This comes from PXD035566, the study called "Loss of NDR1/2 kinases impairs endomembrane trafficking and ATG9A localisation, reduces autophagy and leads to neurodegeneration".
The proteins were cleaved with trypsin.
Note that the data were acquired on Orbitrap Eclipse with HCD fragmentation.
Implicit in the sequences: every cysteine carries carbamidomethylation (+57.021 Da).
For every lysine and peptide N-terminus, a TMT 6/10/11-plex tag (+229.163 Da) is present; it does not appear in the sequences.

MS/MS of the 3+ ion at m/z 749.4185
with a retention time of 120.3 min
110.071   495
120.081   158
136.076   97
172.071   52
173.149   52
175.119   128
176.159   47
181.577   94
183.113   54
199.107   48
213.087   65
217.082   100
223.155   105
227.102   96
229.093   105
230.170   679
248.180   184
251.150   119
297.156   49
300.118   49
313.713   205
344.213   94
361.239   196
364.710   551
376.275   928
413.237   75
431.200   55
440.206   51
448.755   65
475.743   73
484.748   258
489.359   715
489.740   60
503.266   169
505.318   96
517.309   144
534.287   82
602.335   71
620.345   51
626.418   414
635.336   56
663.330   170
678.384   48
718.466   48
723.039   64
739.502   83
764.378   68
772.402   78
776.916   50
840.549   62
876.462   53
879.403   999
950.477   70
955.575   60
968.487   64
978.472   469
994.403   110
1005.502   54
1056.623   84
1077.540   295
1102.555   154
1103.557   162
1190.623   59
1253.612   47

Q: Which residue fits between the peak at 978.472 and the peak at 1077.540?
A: For a gap of 99.068, the match is valine (V), with residue mass 99.068.

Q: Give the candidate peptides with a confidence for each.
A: NW(+3.99)ETDVVLTDTLHLK
ID confidence: good, 90%

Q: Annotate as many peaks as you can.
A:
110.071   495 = immonium H
120.081   158 = n/a
136.076   97 = n/a
172.071   52 = n/a
173.149   52 = n/a
175.119   128 = n/a
176.159   47 = n/a
181.577   94 = n/a
183.113   54 = n/a
199.107   48 = n/a
213.087   65 = n/a
217.082   100 = int(TD)
223.155   105 = int(LH-CO)
227.102   96 = n/a
229.093   105 = n/a
230.170   679 = cleaved tag
248.180   184 = n/a
251.150   119 = int(LH)
297.156   49 = n/a
300.118   49 = n/a
313.713   205 = y(3)^2+
344.213   94 = b(1)
361.239   196 = n/a
364.710   551 = n/a
376.275   928 = y(1)
413.237   75 = n/a
431.200   55 = n/a
440.206   51 = n/a
448.755   65 = n/a
475.743   73 = n/a
484.748   258 = n/a
489.359   715 = y(2)
489.740   60 = n/a
503.266   169 = n/a
505.318   96 = n/a
517.309   144 = n/a
534.287   82 = b(2)
602.335   71 = n/a
620.345   51 = n/a
626.418   414 = y(3)
635.336   56 = a(3)
663.330   170 = b(3)
678.384   48 = n/a
718.466   48 = n/a
723.039   64 = n/a
739.502   83 = y(4)
764.378   68 = b(4)
772.402   78 = n/a
776.916   50 = n/a
840.549   62 = y(5)
876.462   53 = n/a
879.403   999 = b(5)
950.477   70 = a(6)
955.575   60 = y(6)
968.487   64 = n/a
978.472   469 = b(6)
994.403   110 = n/a
1005.502   54 = n/a
1056.623   84 = y(7)
1077.540   295 = b(7)
1102.555   154 = n/a
1103.557   162 = n/a
1190.623   59 = b(8)
1253.612   47 = n/a

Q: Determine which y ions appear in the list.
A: y1, y2, y3, y4, y5, y6 and y7.

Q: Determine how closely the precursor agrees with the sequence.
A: The computed m/z is 749.4193; the error is therefore -1.0 ppm.

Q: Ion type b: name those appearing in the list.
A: b1, b2, b3, b4, b5, b6, b7 and b8.